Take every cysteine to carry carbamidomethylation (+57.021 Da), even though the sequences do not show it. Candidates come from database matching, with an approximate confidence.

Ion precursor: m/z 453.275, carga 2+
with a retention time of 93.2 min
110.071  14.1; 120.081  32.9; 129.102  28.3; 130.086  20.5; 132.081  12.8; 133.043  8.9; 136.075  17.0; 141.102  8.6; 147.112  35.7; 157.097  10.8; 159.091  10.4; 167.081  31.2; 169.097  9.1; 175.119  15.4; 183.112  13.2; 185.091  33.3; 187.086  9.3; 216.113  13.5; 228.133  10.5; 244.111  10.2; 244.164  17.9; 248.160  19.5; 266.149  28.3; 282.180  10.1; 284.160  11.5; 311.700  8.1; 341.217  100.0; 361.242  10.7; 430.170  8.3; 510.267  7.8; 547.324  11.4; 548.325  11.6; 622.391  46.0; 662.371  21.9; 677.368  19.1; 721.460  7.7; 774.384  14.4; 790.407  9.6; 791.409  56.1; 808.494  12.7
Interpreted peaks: y1-H2O+ at 129.102, y1-NH3+ at 130.086, internal PA-CO at 141.102, y1+ at 147.112, a2+ at 157.097, b2-H2O+ at 167.081, internal PA at 169.097, b2+ at 185.091, y2+ at 244.164, b3-H2O+ at 266.149, internal PAI at 282.180, b3+ at 284.160, y6++ at 311.700, y3+ at 341.217, b6-H2O+ at 547.324, y6+ at 622.391, y7+ at 721.460, y8+ at 808.494
Likeliest peptide: PSVPAIPPK (prob. 0.99)
Chemical formula: C43H72N10O11
Theoretical neutral mass: 904.5382 Da
Matched intensity: 55%
Protein match: SH3 domain-containing kinase-binding protein 1 (SH3KBP1, Q96B97)
Location: 393-401
Order taken from the database: P4-I6

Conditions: Organism of origin: Homo sapiens. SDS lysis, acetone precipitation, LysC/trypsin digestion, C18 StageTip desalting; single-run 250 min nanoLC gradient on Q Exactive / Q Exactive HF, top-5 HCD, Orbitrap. Conditions of this sample: material: cell line; strain: 59M. The digest was prepared with trypsin. Ions fragmented via HCD.